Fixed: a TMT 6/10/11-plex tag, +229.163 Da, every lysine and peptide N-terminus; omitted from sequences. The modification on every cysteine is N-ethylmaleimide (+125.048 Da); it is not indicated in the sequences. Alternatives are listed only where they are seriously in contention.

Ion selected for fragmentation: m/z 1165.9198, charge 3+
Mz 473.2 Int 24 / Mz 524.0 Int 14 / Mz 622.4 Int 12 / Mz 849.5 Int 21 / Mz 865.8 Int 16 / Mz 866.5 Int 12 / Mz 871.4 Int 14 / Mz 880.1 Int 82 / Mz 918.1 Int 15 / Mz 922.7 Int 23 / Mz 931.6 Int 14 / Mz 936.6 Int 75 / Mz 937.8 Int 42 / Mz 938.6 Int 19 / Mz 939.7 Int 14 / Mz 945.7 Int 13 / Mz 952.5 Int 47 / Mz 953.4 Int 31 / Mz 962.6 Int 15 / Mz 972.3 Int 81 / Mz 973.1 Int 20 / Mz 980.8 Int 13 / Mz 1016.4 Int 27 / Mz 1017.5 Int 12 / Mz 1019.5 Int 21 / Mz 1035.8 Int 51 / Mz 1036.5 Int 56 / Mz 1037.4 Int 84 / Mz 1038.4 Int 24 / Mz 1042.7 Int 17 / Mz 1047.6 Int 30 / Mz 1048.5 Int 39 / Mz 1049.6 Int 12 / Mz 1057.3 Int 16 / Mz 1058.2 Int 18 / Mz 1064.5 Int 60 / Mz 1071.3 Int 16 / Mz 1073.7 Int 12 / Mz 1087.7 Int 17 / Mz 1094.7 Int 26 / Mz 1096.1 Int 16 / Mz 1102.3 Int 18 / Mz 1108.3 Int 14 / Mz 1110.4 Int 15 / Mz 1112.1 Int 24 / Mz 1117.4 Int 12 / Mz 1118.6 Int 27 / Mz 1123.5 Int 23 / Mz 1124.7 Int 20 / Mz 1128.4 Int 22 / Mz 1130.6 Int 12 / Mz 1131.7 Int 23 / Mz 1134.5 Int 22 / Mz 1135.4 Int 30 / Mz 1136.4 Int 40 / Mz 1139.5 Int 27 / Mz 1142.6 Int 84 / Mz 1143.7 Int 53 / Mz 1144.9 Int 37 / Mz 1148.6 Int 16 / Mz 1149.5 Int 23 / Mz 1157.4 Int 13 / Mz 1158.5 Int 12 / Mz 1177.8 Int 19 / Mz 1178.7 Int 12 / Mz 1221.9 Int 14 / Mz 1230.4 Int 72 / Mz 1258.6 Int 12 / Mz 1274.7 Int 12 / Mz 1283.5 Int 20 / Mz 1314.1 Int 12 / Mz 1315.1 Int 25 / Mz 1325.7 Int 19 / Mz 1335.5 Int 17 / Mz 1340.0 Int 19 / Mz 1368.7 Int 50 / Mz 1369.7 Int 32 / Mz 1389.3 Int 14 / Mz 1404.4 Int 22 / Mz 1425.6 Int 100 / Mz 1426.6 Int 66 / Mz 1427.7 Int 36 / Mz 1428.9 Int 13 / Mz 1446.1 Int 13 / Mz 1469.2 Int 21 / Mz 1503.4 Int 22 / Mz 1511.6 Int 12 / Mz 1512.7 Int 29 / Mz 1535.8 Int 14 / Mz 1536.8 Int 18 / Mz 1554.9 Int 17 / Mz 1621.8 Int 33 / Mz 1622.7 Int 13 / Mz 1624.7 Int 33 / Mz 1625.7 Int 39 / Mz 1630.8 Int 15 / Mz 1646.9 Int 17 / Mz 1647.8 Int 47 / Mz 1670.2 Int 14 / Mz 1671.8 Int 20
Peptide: SASMNESTPTGITDHIAQGPEPNLEESPK (almost certain)
Modifications: only the fixed ones
Specificity: one end was not made by the enzyme
Order not fixed by the main ion series: S1-A2, S3-M4, N5-E6, S7-T8, T10-D14, P20-E21, P22-N23, E26-S27, P28-K29
Annotation:
473.2  y2+
849.5  b6+
880.1  b15++
931.6  y6+
936.6  b16++ or b7+
972.3  b17++
1019.5  b8-H2O+
1036.5  b18++
1037.4  b8+
1038.4  b8+ M+1
1064.5  b19++
1117.4  b9-NH3+
1134.5  b9+
1142.6  y8+
1143.7  y8+ M+1
1177.8  b21++
1230.4  y21++
1340.0  b24++
1368.7  y10+
1369.7  y10+ M+1
1404.4  b25++
1425.6  y11+
1426.6  y11+ M+1
1446.1  y25++
1535.8  y12-H2O+
1536.8  y12-NH3+
1554.9  y27++
1621.8  b14+
1622.7  b14+ M+1
1624.7  y13+
1625.7  y13+ M+1

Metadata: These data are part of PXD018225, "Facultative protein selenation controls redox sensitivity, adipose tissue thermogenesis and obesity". The sample under study is from Mus musculus. Protein cleavage by trypsin. Tandem mass spectra were obtained on LTQ Orbitrap Velos by means of CID fragmentation. Fragment m/z values are accurate only to about 0.5.